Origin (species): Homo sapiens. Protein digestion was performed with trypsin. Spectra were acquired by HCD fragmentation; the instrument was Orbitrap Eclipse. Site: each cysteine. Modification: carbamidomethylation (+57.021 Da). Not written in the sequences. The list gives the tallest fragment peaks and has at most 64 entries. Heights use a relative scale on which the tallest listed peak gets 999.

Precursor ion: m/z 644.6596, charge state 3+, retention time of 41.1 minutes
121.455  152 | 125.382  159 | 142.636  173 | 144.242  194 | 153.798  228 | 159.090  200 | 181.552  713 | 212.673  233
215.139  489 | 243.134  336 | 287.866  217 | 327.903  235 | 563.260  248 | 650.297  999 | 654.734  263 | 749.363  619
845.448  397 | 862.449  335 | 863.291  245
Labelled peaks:
* 563.260 = y5
* 650.297 = y6
* 749.363 = y7
* 862.449 = y8
* 243.134 = b2
* 215.139 = a2
* 159.090 = immonium W
Leading candidate: IEEWKQQQLVSGMAER (90%)
Molecular formula: C83H134N24O27S | Monoisotopic mass: 1930.9571 Da | Error: -0.1 ppm | Explained intensity: 50% | Bonds covered: 5 of 15 | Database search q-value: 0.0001 | Protein's organism: Homo sapiens | Precursor neutral mass: 1930.957 Da